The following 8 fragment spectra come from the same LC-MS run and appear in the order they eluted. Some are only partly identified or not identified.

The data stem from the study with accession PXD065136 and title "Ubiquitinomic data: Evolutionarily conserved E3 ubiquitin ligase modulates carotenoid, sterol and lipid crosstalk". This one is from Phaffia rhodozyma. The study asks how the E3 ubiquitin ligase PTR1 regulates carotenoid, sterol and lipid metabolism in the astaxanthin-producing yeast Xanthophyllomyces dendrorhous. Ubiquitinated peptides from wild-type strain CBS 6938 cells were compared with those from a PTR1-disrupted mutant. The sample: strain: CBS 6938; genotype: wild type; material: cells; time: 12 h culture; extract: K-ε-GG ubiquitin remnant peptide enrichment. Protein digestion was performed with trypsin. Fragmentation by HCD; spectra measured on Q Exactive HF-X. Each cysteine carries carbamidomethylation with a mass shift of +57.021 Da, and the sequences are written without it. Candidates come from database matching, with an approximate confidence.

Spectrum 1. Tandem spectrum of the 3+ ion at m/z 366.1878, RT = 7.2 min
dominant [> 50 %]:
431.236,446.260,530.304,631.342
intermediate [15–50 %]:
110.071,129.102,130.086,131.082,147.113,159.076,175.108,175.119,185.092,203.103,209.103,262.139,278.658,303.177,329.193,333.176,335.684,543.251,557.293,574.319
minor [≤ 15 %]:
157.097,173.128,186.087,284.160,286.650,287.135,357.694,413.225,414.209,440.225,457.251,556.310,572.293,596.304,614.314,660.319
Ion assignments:
mz,ion
175.119,y1
303.177,y2
457.251,y4
543.251,b5
440.225,y4-NH3
Putative peptide: NNVTNPGPQR (low, 60%); or M(ox)AREFLGEK (very low, 10%)

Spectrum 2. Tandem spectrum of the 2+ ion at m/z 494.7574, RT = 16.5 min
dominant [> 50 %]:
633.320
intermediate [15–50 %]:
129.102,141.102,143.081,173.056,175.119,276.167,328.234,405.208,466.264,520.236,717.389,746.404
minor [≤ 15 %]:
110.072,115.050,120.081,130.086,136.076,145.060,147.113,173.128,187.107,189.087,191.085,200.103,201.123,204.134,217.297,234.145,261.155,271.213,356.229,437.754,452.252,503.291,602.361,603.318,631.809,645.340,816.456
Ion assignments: none
Putative peptide: unknown

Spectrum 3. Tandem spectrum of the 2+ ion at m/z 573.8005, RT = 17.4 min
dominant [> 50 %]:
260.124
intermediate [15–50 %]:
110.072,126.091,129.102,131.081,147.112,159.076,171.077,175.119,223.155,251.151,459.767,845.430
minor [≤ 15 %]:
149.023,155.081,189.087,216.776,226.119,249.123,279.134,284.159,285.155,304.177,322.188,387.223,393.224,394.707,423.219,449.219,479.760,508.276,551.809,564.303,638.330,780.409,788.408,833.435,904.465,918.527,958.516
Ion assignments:
mz,ion
147.112,y1
449.219,y4
788.408,y6
394.707,y6(2+)
845.430,y7
423.219,y7(2+)
958.516,y8
479.760,y8(2+)
189.087,b2
129.102,y1-H2O
171.077,b2-H2O
284.159,b3-H2O
Putative peptide: STLGPK(gg)GMNK (high, 90%)
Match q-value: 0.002

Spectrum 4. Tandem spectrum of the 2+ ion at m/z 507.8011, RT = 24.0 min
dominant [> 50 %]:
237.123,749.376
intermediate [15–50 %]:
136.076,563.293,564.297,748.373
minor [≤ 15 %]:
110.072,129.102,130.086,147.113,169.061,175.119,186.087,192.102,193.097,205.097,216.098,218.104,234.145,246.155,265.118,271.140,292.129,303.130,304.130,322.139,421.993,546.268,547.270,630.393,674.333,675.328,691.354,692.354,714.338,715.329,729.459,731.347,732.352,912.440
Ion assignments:
mz,ion
147.113,y1
630.393,y5
729.459,y6
129.102,y1-H2O
130.086,y1-NH3
169.061,b2-H2O
Putative peptide: ADVVK(gg)GLAK (moderate, 75%)
Likely also present: TYGQGPYAR (2+), giving y1 175.119, y2 246.155, b2 265.118, b3 322.139, y5 563.293, y6 691.354, y7 748.373

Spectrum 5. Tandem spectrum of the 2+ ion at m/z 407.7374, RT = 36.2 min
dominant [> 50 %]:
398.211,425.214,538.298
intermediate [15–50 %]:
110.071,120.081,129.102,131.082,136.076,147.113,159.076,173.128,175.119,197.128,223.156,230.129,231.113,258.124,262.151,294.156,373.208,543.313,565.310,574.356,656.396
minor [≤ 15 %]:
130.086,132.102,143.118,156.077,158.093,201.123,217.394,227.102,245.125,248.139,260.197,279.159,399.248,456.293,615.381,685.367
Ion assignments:
mz,ion
147.113,y1
373.208,y3
543.313,y5
656.396,y6
159.076,b2
129.102,y1-H2O
130.086,y1-NH3
131.082,a2
Putative peptide: SAIGLPEK (moderate, 70%)

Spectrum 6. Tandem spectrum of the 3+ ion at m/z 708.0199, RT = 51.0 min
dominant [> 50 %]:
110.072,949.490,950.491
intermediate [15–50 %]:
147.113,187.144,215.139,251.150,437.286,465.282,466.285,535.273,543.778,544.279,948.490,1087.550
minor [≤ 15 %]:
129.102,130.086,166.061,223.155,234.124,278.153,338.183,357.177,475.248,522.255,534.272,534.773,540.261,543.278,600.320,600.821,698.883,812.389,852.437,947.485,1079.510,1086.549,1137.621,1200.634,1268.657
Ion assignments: none
Putative peptide: no confident match

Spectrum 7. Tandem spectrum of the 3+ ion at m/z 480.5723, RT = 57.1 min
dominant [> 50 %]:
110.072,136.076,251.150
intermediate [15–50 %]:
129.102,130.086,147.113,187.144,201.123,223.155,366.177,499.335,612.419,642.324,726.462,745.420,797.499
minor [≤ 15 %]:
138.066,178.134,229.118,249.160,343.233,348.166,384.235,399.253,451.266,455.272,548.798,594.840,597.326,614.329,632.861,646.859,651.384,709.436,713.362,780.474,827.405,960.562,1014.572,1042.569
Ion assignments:
mz,ion
147.113,y1
129.102,y1-H2O
130.086,y1-NH3
249.160,a2
136.076,Imm-Y
Putative peptide: LYVMEK(gg)DGGWK (very low, 35%)
Likely also present: HLDLYANIRPVK (3+), giving b2 251.150, y3 343.233, b3 366.177, y4 499.335, y5 612.419, b5 642.324, b6 713.362, y6 726.462, y7 797.499, b7 827.405, y8 960.562

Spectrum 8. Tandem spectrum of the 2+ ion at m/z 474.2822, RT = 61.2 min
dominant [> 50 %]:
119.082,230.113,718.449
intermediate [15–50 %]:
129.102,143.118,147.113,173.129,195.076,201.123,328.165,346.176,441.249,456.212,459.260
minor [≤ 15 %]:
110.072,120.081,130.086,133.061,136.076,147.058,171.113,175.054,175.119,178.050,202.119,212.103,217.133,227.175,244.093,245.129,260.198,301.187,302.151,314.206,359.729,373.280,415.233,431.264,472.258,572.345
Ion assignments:
mz,ion
147.113,y1
260.198,y2
373.280,y3
718.449,y6
359.729,y6(2+)
230.113,b2
129.102,y1-H2O
130.086,y1-NH3
212.103,b2-H2O
202.119,a2
328.165,int PFT-H2O
346.176,int PFT
459.260,int PFTI
572.345,int PFTII
120.081,Imm-F
Putative peptide: TQPFTIIK (moderate, 70%)